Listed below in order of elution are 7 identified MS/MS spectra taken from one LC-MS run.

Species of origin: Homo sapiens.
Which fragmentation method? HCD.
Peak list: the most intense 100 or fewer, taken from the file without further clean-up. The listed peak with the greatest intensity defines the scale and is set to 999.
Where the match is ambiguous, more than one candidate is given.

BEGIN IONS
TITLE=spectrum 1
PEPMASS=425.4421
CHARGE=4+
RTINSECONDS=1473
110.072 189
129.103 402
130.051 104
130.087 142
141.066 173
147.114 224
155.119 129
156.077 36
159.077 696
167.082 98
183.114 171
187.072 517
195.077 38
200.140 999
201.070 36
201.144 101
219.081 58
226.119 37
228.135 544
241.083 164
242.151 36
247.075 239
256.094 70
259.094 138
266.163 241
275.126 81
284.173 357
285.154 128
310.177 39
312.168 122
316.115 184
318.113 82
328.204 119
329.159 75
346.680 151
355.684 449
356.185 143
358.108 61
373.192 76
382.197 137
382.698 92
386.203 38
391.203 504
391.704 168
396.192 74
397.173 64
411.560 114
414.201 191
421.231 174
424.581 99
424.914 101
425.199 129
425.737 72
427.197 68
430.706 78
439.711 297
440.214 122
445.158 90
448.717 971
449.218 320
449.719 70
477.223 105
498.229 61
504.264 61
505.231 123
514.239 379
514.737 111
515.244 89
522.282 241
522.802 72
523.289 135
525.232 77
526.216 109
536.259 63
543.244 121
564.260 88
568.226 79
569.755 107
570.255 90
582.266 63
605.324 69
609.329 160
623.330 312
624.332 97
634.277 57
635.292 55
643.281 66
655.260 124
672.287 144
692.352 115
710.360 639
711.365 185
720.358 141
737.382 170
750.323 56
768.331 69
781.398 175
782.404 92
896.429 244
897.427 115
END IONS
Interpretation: NIGEEEMDASTTHHK
Confidence in the match: 0.99
Bond coverage: 13 of 14
Assigned peaks: y1 = 147.11, y2 = 284.17, y3 = 421.23, y4 = 522.28, y5 = 623.33, y5(2+) = 312.17, y6 = 710.36, y6(2+) = 355.68, y7 = 781.40, y7(2+) = 391.20, y8 = 896.43, y8(2+) = 448.72, y9(2+) = 514.24, y11(2+) = 643.28, b2 = 228.14, b3 = 285.15, b4 = 414.20, b5 = 543.24, b6 = 672.29, y1-H2O = 129.10, y1-NH3 = 130.09, y2-H2O = 266.16, y5-H2O = 605.32, y6-H2O = 692.35, y6-H2O(2+) = 346.68, y7-H2O(2+) = 382.20, y8-H2O(2+) = 439.71, y9-H2O(2+) = 505.23, y10-H2O(2+) = 569.76, y11-H2O(2+) = 634.28, b4-H2O = 396.19, b4-NH3 = 397.17, b5-H2O = 525.23, b5-NH3 = 526.22, b6-NH3 = 655.26, a2 = 200.14, a4 = 386.20, internal AS-H2O = 141.07, internal AS = 159.08, internal GE = 187.07, internal MD-CO = 219.08, internal EE-H2O = 241.08, internal MD = 247.08, internal EE = 259.09, internal HH = 275.13, internal GEE = 316.12, internal MDA = 318.11, internal STTH = 427.20, internal GEEE = 445.16, internal TTHH = 477.22, H immonium = 110.07, a2 13C = 201.14, y6(2+) 13C = 356.19, y7-H2O(2+) 13C = 382.70, y7(2+) 13C = 391.70, y8-H2O(2+) 13C = 440.21, y8(2+) 13C = 449.22, y8(2+) 13C2 = 449.72, y9(2+) 13C = 514.74, y4 13C = 523.29, y10-H2O(2+) 13C = 570.26, y5 13C = 624.33, y6 13C = 711.37, y7 13C = 782.40, y8 13C = 897.43

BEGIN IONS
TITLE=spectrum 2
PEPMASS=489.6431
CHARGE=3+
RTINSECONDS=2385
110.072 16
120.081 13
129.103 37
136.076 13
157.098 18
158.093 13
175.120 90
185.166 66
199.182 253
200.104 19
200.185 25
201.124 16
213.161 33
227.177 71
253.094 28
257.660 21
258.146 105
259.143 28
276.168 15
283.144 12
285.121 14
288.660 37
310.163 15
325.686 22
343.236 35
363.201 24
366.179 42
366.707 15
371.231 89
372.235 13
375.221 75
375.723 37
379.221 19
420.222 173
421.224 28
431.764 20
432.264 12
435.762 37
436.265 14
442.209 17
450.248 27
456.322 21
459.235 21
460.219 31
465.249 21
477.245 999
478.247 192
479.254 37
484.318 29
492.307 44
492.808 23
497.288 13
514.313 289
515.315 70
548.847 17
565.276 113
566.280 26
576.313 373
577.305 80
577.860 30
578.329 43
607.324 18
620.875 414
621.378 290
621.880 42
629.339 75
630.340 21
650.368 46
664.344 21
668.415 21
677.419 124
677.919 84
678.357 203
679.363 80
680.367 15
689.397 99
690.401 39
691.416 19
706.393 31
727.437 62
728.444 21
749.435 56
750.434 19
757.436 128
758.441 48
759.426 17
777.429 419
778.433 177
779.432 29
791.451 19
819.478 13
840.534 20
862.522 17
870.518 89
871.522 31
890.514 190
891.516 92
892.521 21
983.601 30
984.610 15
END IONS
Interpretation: LLSGLLIKDPNKR
Confidence in the match: 0.99
Bond coverage: 9 of 12
Assigned peaks: y1 = 175.12, y4 = 514.31, y4(2+) = 257.66, y5 = 629.34, y6 = 757.44, y6(2+) = 379.22, y7 = 870.52, y7(2+) = 435.76, y8 = 983.60, y8(2+) = 492.31, y9(2+) = 548.85, y11(2+) = 620.88, y12(2+) = 677.42, b2 = 227.18, b4 = 371.23, b5 = 484.32, y1-NH3 = 158.09, y4-NH3 = 497.29, y12-H2O(2+) = 668.42, a2 = 199.18, a4 = 343.24, a5 = 456.32, internal LSG = 258.15, a2 13C = 200.19, b4 13C = 372.24, y7(2+) 13C = 436.27, y8(2+) 13C = 492.81, y4 13C = 515.32, y11(2+) 13C = 621.38, y11(2+) 13C2 = 621.88, y5 13C = 630.34, y12(2+) 13C = 677.92, y6 13C = 758.44, y7 13C = 871.52, y8 13C = 984.61

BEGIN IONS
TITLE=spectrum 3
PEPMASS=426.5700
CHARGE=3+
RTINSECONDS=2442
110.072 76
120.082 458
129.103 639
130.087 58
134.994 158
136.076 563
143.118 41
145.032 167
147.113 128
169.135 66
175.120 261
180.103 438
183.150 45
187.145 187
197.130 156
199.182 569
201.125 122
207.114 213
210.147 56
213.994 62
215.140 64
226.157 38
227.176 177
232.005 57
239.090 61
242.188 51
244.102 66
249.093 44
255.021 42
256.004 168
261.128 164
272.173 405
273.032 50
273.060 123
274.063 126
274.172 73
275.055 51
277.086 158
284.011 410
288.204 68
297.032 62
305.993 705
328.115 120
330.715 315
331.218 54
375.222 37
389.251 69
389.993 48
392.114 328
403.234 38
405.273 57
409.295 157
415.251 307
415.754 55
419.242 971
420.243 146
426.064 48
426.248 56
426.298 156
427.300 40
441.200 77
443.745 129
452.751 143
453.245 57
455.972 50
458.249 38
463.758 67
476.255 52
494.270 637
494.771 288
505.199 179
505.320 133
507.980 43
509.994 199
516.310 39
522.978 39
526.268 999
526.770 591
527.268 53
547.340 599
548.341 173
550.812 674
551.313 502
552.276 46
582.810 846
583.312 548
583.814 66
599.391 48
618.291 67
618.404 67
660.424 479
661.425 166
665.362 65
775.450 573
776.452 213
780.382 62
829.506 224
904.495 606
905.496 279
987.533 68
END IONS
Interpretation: ILM(ox)EDIKFPR
Confidence in the match: 0.99
Bond coverage: 9 of 9
Assigned peaks: y1 = 175.12, y2 = 272.17, y3 = 419.24, y4 = 547.34, y4(2+) = 274.17, y5 = 660.42, y5(2+) = 330.72, y6 = 775.45, y7 = 904.50, y7(2+) = 452.75, y8(2+) = 526.27, y9(2+) = 582.81, b2 = 227.18, y7-H2O(2+) = 443.75, y8-CH4SO = 987.53, y8-CH4SO(2+) = 494.27, y9-CH4SO(2+) = 550.81, a2 = 199.18, internal IK = 242.19, internal M(ox)E-CO = 249.09, internal LM(ox) = 261.13, internal M(ox)E = 277.09, internal M(ox)ED = 392.11, internal LM(ox)ED = 505.20, F immonium = 120.08, y5(2+) 13C = 331.22, y3 13C = 420.24, y8-CH4SO(2+) 13C = 494.77, y8(2+) 13C = 526.77, y8(2+) 13C2 = 527.27, y4 13C = 548.34, y9-CH4SO(2+) 13C = 551.31, y9(2+) 13C = 583.31, y9(2+) 13C2 = 583.81, y5 13C = 661.43, y6 13C = 776.45, y7 13C = 905.50

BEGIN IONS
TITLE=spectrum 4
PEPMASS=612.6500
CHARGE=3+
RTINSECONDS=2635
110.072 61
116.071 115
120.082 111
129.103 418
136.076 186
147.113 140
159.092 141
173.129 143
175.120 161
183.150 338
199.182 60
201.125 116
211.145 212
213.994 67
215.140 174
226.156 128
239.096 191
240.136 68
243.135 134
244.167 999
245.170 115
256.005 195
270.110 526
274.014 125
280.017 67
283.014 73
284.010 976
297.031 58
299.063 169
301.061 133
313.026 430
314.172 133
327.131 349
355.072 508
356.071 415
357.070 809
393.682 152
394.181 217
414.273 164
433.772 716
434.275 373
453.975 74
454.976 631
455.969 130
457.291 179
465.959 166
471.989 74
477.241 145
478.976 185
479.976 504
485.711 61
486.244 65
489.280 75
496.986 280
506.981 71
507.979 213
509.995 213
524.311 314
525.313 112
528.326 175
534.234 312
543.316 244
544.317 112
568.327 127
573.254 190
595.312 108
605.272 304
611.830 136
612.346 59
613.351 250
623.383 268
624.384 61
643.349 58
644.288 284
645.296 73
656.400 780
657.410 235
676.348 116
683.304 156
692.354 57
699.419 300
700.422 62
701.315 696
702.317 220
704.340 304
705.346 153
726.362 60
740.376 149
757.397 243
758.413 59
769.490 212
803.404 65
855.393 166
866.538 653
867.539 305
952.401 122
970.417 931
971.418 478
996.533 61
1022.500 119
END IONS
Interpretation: KEGEEAGPGDPLLEAVPK
Confidence in the match: 0.90
Bond coverage: 11 of 17
Assigned peaks: y1 = 147.11, y2 = 244.17, y4 = 414.27, y5 = 543.32, y6 = 656.40, y7 = 769.49, y8 = 866.54, y8(2+) = 433.77, y11(2+) = 568.33, b5 = 573.25, b6 = 644.29, b7 = 701.32, b9 = 855.39, b10 = 970.42, b10(2+) = 485.71, b11(2+) = 534.23, y1-H2O = 129.10, y2-H2O = 226.16, b2-H2O = 240.14, b7-H2O = 683.30, b10-H2O = 952.40, internal PGD = 270.11, internal LEA = 314.17, internal GPGD = 327.13, internal PLLEA = 524.31, internal PLLEAV = 623.38, y2 13C = 245.17, y8(2+) 13C = 434.28, internal PLLEA 13C = 525.31, y5 13C = 544.32, internal PLLEAV 13C = 624.38, b6 13C = 645.30, b7 13C = 702.32, y8 13C = 867.54, b10 13C = 971.42

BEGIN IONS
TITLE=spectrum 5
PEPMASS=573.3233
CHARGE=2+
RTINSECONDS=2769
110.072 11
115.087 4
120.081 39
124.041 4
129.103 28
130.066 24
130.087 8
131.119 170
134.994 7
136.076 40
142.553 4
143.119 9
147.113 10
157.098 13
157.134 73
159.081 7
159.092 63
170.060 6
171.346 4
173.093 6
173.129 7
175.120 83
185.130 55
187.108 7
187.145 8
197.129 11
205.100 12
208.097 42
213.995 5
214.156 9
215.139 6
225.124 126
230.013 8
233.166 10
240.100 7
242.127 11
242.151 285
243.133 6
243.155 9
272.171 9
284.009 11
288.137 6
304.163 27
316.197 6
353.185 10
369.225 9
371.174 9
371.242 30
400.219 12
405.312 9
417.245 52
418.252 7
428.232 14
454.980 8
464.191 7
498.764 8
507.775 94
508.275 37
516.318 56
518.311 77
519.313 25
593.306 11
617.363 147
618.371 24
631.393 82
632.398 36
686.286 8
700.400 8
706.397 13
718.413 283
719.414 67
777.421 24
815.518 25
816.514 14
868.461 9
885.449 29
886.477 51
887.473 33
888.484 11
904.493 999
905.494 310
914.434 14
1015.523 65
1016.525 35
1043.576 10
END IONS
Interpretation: LQWTTVIER
Confidence in the match: 0.99
Bond coverage: 7 of 8
Assigned peaks: y1 = 175.12, y2 = 304.16, y3 = 417.25, y4 = 516.32, y5 = 617.36, y6 = 718.41, y7 = 904.49, b2 = 242.15, b3 = 428.23, y3-NH3 = 400.22, y6-H2O = 700.40, y7-H2O = 886.48, y8-NH3 = 1015.52, y8-H2O(2+) = 507.78, b2-NH3 = 225.12, a2 = 214.16, internal IE-CO = 215.14, internal IE = 243.13, internal WT = 288.14, W immonium = 159.09, b2 13C = 243.16, y3 13C = 418.25, y8-H2O(2+) 13C = 508.28, y5 13C = 618.37, y6 13C = 719.41, y7-H2O 13C = 887.47, y7-H2O 13C2 = 888.48, y7 13C = 905.49, y8-NH3 13C = 1016.53

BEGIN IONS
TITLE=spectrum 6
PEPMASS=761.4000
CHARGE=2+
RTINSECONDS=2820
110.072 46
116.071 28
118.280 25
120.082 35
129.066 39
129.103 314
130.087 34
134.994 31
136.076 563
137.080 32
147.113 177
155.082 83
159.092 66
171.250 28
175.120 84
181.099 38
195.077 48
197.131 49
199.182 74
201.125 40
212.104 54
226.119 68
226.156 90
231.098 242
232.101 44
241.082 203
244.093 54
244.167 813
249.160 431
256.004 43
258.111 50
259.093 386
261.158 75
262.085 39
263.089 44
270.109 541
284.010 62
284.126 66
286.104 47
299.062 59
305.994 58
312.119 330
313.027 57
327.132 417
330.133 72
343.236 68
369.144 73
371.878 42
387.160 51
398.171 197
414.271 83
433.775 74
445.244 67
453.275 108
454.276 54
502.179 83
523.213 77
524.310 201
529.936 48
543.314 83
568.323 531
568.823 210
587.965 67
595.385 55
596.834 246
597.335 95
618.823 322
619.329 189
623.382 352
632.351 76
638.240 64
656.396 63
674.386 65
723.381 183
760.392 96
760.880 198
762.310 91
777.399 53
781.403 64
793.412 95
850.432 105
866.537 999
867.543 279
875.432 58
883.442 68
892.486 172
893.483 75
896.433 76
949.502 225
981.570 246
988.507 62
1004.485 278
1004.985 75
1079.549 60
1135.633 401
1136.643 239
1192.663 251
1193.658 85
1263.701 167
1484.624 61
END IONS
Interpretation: EEAGPGDPLLEAVPK
Confidence in the match: 0.99
Bond coverage: 11 of 14
Assigned peaks: y1 = 147.11, y2 = 244.17, y3 = 343.24, y4 = 414.27, y5 = 543.31, y6 = 656.40, y8 = 866.54, y8(2+) = 433.78, y9 = 981.57, y11 = 1135.63, y11(2+) = 568.32, y12 = 1192.66, y12(2+) = 596.83, y13 = 1263.70, y13(2+) = 632.35, b2 = 259.09, b3 = 330.13, y1-H2O = 129.10, y1-NH3 = 130.09, y2-H2O = 226.16, b2-H2O = 241.08, b3-H2O = 312.12, b4-H2O = 369.14, b6-H2O = 523.21, b7-H2O = 638.24, a2 = 231.10, internal AG = 129.07, internal GP = 155.08, internal VP = 197.13, internal GPG = 212.10, internal AGP = 226.12, internal EAG = 258.11, internal PGD = 270.11, internal GPGD = 327.13, internal PLLE = 453.28, internal PLLEA = 524.31, internal PLLEAV = 623.38, a2 13C = 232.10, internal PLLE 13C = 454.28, y11(2+) 13C = 568.82, y12(2+) 13C = 597.34, y8 13C = 867.54, y11 13C = 1136.64, y12 13C = 1193.66

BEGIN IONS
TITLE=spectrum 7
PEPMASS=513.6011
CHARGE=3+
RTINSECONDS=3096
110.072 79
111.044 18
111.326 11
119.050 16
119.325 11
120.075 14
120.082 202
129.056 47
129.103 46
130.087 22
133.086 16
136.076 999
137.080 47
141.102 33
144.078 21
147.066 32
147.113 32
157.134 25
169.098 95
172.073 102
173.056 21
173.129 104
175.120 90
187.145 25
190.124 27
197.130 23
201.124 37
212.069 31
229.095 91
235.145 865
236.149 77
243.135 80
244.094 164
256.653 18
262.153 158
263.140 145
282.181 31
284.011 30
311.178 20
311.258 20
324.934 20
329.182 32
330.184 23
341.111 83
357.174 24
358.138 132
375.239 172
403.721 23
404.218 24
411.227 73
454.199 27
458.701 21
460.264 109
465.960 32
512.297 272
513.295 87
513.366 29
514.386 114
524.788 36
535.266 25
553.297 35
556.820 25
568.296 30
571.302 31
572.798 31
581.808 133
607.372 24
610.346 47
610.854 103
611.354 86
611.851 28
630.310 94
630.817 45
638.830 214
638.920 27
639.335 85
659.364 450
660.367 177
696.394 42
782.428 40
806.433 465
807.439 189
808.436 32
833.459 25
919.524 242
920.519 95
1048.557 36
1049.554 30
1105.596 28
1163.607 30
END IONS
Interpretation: YVNGGELFFHLSR
Confidence in the match: 0.99
Bond coverage: 11 of 12
Assigned peaks: y1 = 175.12, y2 = 262.15, y3 = 375.24, y4(2+) = 256.65, y5 = 659.36, y6 = 806.43, y6(2+) = 403.72, y7 = 919.52, y7(2+) = 460.26, y8 = 1048.56, y8(2+) = 524.79, y9 = 1105.60, y9(2+) = 553.30, y10(2+) = 581.81, y11(2+) = 638.83, b2 = 263.14, y10-H2O(2+) = 572.80, b11-H2O(2+) = 630.31, a2 = 235.15, internal NG-CO = 144.08, internal NG = 172.07, internal LS-CO = 173.13, internal LS = 201.12, internal NGG = 229.10, internal EL = 243.14, internal GGE = 244.09, internal NGGE = 358.14, H immonium = 110.07, F immonium = 120.08, Y immonium = 136.08, Y immonium 13C = 137.08, a2 13C = 236.15, y11(2+) 13C = 639.34, y5 13C = 660.37, y6 13C = 807.44, y6 13C2 = 808.44, y8 13C = 1049.55